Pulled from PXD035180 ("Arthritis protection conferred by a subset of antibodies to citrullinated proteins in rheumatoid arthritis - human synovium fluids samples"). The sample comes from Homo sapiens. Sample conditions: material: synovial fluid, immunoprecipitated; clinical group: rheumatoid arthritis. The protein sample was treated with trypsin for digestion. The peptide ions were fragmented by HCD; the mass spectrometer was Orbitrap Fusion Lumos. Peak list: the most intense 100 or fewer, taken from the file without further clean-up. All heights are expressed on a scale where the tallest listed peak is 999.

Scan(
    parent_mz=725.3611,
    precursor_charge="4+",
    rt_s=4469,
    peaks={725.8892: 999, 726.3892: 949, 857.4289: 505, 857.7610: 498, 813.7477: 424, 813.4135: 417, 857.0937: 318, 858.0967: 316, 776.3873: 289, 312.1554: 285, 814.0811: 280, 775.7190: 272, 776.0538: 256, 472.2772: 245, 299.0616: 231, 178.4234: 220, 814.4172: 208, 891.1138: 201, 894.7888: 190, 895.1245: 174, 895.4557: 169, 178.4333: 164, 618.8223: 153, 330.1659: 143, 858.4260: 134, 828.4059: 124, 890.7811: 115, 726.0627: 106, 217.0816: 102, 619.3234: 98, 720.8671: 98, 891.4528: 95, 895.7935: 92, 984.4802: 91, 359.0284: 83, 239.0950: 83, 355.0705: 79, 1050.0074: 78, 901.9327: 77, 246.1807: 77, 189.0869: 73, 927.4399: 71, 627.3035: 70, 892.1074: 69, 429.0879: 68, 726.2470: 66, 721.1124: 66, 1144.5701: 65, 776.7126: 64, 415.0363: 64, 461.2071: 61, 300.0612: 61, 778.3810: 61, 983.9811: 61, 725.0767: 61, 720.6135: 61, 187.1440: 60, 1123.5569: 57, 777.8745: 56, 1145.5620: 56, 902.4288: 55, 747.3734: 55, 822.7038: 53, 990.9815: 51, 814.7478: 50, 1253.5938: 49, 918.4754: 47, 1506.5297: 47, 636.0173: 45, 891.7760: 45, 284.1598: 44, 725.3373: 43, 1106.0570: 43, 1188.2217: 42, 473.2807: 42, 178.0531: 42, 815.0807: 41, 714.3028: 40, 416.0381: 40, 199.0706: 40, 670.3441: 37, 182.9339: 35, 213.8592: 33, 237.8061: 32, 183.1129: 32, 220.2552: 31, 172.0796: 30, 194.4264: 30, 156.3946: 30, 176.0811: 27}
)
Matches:
* DTLMISRTPEVTCVVVDVSHEDPEVK, probability 0.90
Modified residues: none; Backbone bonds with an ion: 11 of 25; Order taken from the database: D1-T2, S6-T8, P9-E10, C13-V15, V16-D22, P23-E24, V25-K26
Fragment assignments: 189.09 (a2); 199.07 (b2-H2O); 217.08 (b2); 246.18 (y2); 312.16 (b3-H2O); 330.17 (b3); 461.21 (b4); 472.28 (y4); 473.28 (y4 isotope); 627.30 (y11++); 720.87 (prec-H2O++++); 721.11 (prec-NH3++++); 775.72 (y21+++); 776.05 (y21+++ isotope); 776.39 (y21+++ 2nd isotope); 777.87 (y14++); 778.38 (y14++ isotope); 813.41 (y22+++); 813.75 (y22+++ isotope); 814.08 (y22+++ 2nd isotope); 814.42 (y22+++ 3rd isotope); 828.41 (y15++); 857.09 (y23+++); 857.43 (y23+++ isotope); 857.76 (y23+++ 2nd isotope); 858.10 (y23+++ 3rd isotope); 894.79 (y24+++); 895.12 (y24+++ isotope); 895.46 (y24+++ 2nd isotope); 895.79 (y24+++ 3rd isotope); 918.48 (b8); 990.98 (y18++); 1144.57 (b10); 1253.59 (y11)